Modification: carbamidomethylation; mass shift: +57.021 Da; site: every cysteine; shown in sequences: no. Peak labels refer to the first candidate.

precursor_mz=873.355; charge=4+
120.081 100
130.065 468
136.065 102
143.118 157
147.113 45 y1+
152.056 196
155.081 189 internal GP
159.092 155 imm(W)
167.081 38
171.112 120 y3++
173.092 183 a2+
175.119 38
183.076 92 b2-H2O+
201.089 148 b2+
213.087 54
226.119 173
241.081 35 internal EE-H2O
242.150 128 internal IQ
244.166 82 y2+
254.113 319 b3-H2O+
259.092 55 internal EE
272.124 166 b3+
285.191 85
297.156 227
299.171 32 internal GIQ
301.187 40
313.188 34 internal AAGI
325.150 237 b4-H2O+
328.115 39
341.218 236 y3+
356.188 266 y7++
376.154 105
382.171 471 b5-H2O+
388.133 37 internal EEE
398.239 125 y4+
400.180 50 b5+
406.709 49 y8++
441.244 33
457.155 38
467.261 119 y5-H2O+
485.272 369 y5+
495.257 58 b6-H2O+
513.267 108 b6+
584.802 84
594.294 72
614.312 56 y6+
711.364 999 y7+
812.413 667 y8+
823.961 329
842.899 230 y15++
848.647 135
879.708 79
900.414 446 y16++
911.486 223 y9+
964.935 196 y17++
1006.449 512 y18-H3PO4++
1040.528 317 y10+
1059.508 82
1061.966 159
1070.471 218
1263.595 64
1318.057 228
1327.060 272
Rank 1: EAAAGIQWS[Phospho]EEET[Phospho]EDEEEEKEVTPESGPPK
Confidence: 99%
Calculated mass: 3489.3910 Da
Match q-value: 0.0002
Protein match: 28S rRNA (cytosine(4447)-C(5))-methyltransferase (NOP2, P46087)
Protein's organism: Homo sapiens
Neutral mass: 3489.391 Da

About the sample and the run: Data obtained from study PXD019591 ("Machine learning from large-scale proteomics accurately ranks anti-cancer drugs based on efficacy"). This sample is of Homo sapiens origin. Sample details: material: cancer cell line. Proteolysis was carried out with trypsin. The measurements were made on Q Exactive Plus.